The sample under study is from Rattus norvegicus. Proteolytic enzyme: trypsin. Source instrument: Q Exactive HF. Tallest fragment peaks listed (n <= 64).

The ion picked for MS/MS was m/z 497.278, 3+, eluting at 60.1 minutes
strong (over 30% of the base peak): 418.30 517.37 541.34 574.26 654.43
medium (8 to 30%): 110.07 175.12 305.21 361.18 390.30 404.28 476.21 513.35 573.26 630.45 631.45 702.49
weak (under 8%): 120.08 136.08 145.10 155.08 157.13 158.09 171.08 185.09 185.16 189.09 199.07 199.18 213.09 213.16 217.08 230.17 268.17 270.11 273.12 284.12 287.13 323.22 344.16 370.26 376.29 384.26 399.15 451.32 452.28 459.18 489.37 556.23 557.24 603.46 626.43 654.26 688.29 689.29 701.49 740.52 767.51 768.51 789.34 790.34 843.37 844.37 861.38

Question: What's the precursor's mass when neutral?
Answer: Subtract 1.00728 from the m/z and multiply the result by 3: 1488.812 Da.

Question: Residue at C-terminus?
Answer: Arginine [R].

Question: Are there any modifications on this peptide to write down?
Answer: The answer is yes: a TMTpro tag on the N-terminus.

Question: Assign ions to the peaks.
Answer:
158.09 y_1-NH3
175.12 y_1
273.12 y_2-NH3
284.12 PDA internal
287.13 y_5++
305.21 intact tag
344.16 y_3-NH3
361.18 y_3
390.30 a_1
399.15 DPDA internal
418.30 b_1
459.18 y_4-NH3
476.21 y_4
489.37 a_2
517.37 b_2
556.23 y_5-NH3
573.26 y_5
630.45 b_3
688.29 y_6
701.49 b_4
789.34 y_7

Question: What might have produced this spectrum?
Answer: [TMTpro]-IVLATDPDADR (firm)

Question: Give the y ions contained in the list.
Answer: y1, y3, y4, y5, y6 and y7.

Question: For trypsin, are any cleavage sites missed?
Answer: Zero missed sites.

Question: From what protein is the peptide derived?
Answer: RCG40012, isoform CRA_a (Pgm2l1, A6I6M0), residues 327 to 337; the same sequence is also encoded elsewhere (other genes: 1).